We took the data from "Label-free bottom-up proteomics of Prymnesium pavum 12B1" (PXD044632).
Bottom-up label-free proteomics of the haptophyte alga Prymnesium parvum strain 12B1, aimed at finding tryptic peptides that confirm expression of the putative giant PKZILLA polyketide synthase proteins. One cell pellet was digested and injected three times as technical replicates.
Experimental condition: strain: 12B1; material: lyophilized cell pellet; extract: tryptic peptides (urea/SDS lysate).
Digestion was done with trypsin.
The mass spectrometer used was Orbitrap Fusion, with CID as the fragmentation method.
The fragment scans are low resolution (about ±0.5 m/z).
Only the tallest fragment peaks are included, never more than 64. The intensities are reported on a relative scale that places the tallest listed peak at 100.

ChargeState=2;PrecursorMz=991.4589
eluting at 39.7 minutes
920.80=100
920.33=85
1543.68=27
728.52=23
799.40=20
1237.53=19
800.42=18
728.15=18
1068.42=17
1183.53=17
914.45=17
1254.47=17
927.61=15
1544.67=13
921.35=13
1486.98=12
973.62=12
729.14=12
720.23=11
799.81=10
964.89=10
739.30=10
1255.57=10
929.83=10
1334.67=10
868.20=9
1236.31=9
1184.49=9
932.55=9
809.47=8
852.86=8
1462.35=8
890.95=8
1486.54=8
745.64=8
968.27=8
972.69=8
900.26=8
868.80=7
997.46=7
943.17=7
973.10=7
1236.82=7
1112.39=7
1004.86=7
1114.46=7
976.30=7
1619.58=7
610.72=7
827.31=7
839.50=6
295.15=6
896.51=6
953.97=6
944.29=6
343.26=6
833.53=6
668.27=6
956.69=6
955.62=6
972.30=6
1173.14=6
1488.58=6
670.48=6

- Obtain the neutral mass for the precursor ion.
  The m/z less the proton mass (1.00728), all multiplied by 2, is 1980.903 Da.

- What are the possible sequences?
  1. AAPAQGGGEEEADAPQASVAR 99%

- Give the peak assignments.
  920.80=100 [y19 2+]
920.33=85 [?]
1543.68=27 [y16]
728.52=23 [y7]
799.40=20 [y8]
1237.53=19 [b14-NH3]
800.42=18 [?]
728.15=18 [?]
1068.42=17 [b12]
1183.53=17 [b13]
914.45=17 [y9]
1254.47=17 [b14]
927.61=15 [?]
1544.67=13 [y16 isotope]
921.35=13 [?]
1486.98=12 [?]
973.62=12 [?]
729.14=12 [?]
720.23=11 [?]
799.81=10 [?]
964.89=10 [?]
739.30=10 [b9]
1255.57=10 [b14 isotope]
929.83=10 [?]
1334.67=10 [?]
868.20=9 [?]
1236.31=9 [?]
1184.49=9 [b13 isotope]
932.55=9 [?]
809.47=8 [?]
852.86=8 [?]
1462.35=8 [?]
890.95=8 [?]
1486.54=8 [y15]
745.64=8 [?]
968.27=8 [?]
972.69=8 [?]
900.26=8 [?]
868.80=7 [?]
997.46=7 [b11]
943.17=7 [?]
973.10=7 [?]
1236.82=7 [?]
1112.39=7 [?]
1004.86=7 [?]
1114.46=7 [y11]
976.30=7 [?]
1619.58=7 [b18-H2O]
610.72=7 [?]
827.31=7 [y17-H2O 2+]
839.50=6 [?]
295.15=6 [?]
896.51=6 [y9-H2O]
953.97=6 [?]
944.29=6 [?]
343.26=6 [?]
833.53=6 [?]
668.27=6 [?]
956.69=6 [?]
955.62=6 [?]
972.30=6 [?]
1173.14=6 [?]
1488.58=6 [?]
670.48=6 [?]

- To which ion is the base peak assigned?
  m/z 920.80 = y19 2+; the last 19 residues (PAQGGGEEEADAPQASVAR), charge 2+.

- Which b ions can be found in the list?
  b9, b11, b12, b13 and b14.

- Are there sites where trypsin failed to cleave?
  None present.